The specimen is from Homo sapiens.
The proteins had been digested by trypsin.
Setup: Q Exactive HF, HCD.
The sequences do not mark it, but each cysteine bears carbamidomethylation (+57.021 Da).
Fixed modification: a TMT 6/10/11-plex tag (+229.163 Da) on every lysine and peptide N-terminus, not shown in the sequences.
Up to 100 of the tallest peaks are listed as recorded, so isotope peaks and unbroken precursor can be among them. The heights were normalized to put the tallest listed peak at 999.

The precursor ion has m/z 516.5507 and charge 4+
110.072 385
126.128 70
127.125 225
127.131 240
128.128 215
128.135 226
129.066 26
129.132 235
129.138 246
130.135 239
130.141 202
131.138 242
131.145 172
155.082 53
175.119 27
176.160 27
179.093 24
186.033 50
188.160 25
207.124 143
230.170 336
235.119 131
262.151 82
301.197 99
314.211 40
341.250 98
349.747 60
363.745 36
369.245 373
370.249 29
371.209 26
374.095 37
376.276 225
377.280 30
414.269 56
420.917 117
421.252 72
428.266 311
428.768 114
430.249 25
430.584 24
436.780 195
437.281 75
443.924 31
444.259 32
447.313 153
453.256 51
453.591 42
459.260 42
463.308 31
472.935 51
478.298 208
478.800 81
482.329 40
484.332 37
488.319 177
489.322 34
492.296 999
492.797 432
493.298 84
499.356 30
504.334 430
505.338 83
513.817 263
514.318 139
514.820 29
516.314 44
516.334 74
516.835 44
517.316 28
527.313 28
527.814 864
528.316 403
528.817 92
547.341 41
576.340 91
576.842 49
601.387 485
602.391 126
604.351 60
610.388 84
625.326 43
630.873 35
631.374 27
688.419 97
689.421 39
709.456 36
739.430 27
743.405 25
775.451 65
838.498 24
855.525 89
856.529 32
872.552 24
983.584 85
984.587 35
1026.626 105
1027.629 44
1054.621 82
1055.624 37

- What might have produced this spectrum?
  RLQVEQAPHSSPGAK
Reliability: 0.99
Alternatives: none

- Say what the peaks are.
  H immonium at 110.072; tag reporter at 126.128; tag reporter at 127.125; tag reporter at 127.131; tag reporter at 128.128; tag reporter at 128.135; internal GA at 129.066; tag reporter at 129.132; tag reporter at 129.138; tag reporter at 130.135; tag reporter at 130.141; tag reporter at 131.138; tag reporter at 131.145; internal PG at 155.082; internal PH-CO at 207.124; cleaved tag at 230.170; internal PH at 235.119; y4(2+) at 301.197; b3(2+) at 314.211; b4(2+) at 363.745; y1 at 376.276; y1 13C at 377.280; b5(2+) at 428.266; b5(2+) 13C at 428.768; b9(3+) at 430.249; b9(3+) 13C at 430.584; y2 at 447.313; b10(3+) at 459.260; b2-NH3 at 482.329; b6(2+) at 492.296; b6(2+) 13C at 492.797; b6(2+) 13C2 at 493.298; b2 at 499.356; y3 at 504.334; y3 13C at 505.338; b7(2+) at 527.814; b7(2+) 13C at 528.316; b7(2+) 13C2 at 528.817; b8(2+) at 576.340; b8(2+) 13C at 576.842; y4 at 601.387; y4 13C at 602.391; b3-NH3 at 610.388; y5 at 688.419; y5 13C at 689.421; b4-NH3 at 709.456; y6 at 775.451; b5-NH3 at 838.498; b5 at 855.525; b5 13C at 856.529; b6 at 983.584; b6 13C at 984.587; a7 at 1026.626; a7 13C at 1027.629; b7 at 1054.621; b7 13C at 1055.624

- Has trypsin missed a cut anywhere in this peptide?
  1 missed, following R1.

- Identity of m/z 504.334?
  That peak, m/z 504.334, is y3: the last 3 residues (GAK), charge 1+.